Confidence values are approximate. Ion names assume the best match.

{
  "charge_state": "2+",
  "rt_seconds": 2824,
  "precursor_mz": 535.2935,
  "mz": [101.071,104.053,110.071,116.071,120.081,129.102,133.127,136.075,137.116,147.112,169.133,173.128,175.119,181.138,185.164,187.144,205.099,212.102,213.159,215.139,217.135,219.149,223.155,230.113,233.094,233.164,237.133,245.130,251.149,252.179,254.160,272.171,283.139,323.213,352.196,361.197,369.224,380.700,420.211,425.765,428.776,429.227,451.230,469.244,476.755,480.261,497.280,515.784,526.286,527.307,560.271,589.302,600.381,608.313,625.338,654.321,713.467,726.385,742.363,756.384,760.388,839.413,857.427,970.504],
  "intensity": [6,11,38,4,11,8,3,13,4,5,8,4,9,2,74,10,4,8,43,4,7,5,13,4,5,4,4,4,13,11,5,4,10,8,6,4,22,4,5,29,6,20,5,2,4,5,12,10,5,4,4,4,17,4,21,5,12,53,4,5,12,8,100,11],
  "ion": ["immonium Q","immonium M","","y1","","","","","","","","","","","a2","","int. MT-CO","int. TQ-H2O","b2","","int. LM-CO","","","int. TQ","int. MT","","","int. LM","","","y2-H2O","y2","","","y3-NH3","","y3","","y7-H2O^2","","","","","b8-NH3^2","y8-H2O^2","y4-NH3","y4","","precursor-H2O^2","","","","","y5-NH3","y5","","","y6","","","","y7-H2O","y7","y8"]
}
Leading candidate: VLMTQQPRP - 0.99
Molecular formula: C46H80N14O13S
Source protein: H/ACA ribonucleoprotein complex subunit 3 (NOP10, Q9NPE3)
Residues the ladder does not order: none

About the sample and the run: Derived from Homo sapiens. The sample: material: cultured cells; method: SILAC triplex (light, medium, heavy), Q Exactive HCD DDA; mixed cell types: embryonic stem cells, embryonic stem cell-derived MSC, bone marrow-derived MSC; extract: chromatin-bound protein fraction; fraction: 12. These are HCD spectra.